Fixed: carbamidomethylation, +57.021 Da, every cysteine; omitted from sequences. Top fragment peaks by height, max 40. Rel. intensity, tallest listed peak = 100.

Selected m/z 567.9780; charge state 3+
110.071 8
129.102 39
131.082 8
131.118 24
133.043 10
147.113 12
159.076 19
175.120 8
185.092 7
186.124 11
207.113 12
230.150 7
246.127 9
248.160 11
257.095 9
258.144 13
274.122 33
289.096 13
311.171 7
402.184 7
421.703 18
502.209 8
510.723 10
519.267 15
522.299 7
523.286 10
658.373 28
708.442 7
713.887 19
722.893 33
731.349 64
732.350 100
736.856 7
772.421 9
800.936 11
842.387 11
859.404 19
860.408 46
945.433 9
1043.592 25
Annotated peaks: 110.071 [Imm-H], 129.102 [y1-H2O], 131.082 [a2], 147.113 [y1], 159.076 [b2], 230.150 [a3], 248.160 [y2], 258.144 [b3], 522.299 [y9²⁺], 658.373 [y12²⁺], 713.887 [y13-H2O²⁺], 722.893 [y13²⁺], 772.421 [y14²⁺], 800.936 [y15²⁺], 1043.592 [y9]
Putative peptide: TGVESGKPTHFTVLTK
Assignment confidence: very strong
Calculated monoisotopic mass: 1700.9097 Da; Mass error: +1.4 ppm; Bond coverage: 7 of 15; Residues the ladder does not order: S5-K7, P8-L14

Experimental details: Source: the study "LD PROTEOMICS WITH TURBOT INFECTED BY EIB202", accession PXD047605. The origin of the sample is Scophthalmus maximus. Experimental condition: material: liver lipid droplets; time: 48 hours post-injection; treatment: PBS injection (control). Digestion enzyme: trypsin. The fragmentation method was HCD, and the measurements were made on Q Exactive HF.